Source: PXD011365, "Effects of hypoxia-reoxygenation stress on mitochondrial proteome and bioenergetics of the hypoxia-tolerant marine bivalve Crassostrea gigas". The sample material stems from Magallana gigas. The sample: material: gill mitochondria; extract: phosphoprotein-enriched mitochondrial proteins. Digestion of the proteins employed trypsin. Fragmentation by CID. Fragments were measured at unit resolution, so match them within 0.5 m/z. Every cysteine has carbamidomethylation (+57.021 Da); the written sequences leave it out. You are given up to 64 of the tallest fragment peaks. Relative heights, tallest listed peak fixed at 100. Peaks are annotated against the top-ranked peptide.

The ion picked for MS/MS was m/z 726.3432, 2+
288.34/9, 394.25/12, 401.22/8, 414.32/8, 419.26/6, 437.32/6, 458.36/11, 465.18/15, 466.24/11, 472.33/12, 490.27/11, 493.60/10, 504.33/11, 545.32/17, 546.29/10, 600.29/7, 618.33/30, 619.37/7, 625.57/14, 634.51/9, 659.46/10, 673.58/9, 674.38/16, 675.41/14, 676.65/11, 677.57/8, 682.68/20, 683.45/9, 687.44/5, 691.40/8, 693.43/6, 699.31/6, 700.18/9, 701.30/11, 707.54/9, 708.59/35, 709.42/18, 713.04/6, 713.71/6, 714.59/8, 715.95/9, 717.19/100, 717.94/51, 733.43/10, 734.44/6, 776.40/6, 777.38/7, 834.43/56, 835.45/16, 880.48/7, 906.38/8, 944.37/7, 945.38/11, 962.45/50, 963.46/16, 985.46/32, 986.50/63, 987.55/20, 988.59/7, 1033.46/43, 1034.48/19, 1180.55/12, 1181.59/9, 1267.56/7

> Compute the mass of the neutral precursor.
1450.672 Da. Working: subtract the proton mass 1.00728 from the m/z, then multiply by 2.

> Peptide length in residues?
Residues: 13.

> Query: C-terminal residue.
R, arginine.

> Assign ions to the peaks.
288.34 (y2); 401.22 (b4-H2O); 419.26 (b4); 472.33 (b5-H2O); 490.27 (b5); 504.33 (y4); 618.33 (y5 or b6); 634.51 (y11^2); 691.40 (a7); 701.30 (b7-H2O); 717.19 (precursor-H2O^2); 733.43 (y6); 734.44 (y6 iso1); 834.43 (y7); 835.45 (y7 iso1); 944.37 (y8-H2O); 962.45 (y8); 963.46 (y8 iso1); 1033.46 (y9); 1034.48 (y9 iso1); 1180.55 (y10); 1181.59 (y10 iso1); 1267.56 (y11)

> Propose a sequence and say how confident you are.
SPSFAQTDNSEIR
P(correct): 99%
Competing matches: none

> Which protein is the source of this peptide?
Methyltransferase FkbM domain-containing protein (A0A8W8JT30), residues 45 to 57.